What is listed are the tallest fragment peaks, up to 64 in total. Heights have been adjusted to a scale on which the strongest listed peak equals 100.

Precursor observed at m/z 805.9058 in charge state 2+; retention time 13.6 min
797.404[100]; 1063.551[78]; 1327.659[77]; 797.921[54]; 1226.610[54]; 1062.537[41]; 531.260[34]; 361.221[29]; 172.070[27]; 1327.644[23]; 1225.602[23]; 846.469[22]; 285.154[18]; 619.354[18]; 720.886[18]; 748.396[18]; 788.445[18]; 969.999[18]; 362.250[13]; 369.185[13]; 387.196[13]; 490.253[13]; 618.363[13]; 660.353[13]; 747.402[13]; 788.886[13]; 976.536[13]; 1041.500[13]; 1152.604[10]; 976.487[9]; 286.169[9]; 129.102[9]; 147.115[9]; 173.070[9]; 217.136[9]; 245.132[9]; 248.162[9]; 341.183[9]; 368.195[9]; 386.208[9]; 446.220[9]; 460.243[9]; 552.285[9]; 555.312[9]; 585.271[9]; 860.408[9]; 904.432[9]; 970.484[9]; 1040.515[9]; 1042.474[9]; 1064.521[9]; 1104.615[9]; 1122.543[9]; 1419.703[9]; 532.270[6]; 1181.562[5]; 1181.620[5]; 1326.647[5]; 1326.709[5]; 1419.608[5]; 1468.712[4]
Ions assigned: 361.221 = y3 | 490.253 = y4 | 618.363 = y5 | 747.402 = y6 | 846.469 = y7 | 1062.537 = y9 | 1225.602 = y10 | 1326.647 = y11 | 172.070 = b2 | 285.154 = b3 | 386.208 = b4 | 368.195 = b4-H2O | 531.260 = b5-H2O | 797.404 = precursor-NH3++
Potential peptides:
  GNITYSEVEKESVR (confidence 0.99)
Modified residues: none | Elemental formula: C68H111N19O26 | Error: +1.4 ppm | Explained intensity: 33% | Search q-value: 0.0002

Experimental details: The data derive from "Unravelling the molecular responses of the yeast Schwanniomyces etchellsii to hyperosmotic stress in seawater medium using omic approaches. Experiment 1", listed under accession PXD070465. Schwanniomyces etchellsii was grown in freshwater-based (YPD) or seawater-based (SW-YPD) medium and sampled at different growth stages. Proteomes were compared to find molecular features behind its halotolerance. The proteins were cleaved with trypsin. The data come from TripleTOF 6600+.